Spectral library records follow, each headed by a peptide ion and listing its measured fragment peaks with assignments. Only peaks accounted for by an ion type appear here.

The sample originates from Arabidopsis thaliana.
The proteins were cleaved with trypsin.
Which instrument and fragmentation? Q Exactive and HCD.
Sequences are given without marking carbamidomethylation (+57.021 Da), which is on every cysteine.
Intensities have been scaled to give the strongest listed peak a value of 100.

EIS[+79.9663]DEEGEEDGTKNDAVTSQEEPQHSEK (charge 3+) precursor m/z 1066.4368
225.123:2 = b2-H2O
243.134:2 = b2
363.189:9 = y3
500.247:7 = y4
507.147:3 = b4-H2O
525.160:2 = b4
547.747:2 = y9-NH3^2
599.771:9 = y10^2
636.191:2 = b5-H2O
650.296:14 = y11^2
685.269:4 = b6-H3PO4
699.829:4 = y12^2
725.358:30 = y6
735.347:4 = y13^2
792.865:2 = y14^2
836.388:2 = y7-H2O
849.883:2 = y15^2
851.338:3 = b16-H3PO4^2
854.404:8 = y7
871.335:3 = b8-H3PO4
900.872:2 = b17-H3PO4^2
913.927:2 = y16^2
965.439:2 = y8-H2O
983.444:12 = y8
985.730:3 = y26^3
992.963:13 = y18^2
1033.777:47 = p-H3PO4^3
1050.479:7 = y19^2
1060.433:100 = p-H2O^3
1094.481:3 = y9-NH3
1106.485:3 = y20-NH3^2
1111.506:6 = y9
1114.996:5 = y20^2
1179.513:4 = y21^2
1198.535:14 = y10
1208.031:14 = y22^2
1263.544:2 = y23-H2O^2
1272.551:9 = y23^2
1281.576:2 = y11-H2O
1282.564:3 = y11-NH3
1299.581:25 = y11
1328.568:2 = y24-NH3^2
1337.072:3 = y24^2
1394.582:2 = y25^2
1395.092:5 = y25^2 M+1
1398.646:5 = y12
1429.103:3 = y26-H3PO4^2
1469.689:3 = y13
1478.098:3 = y26^2
1880.717:2 = b17-H2O
Posterior probability: 99%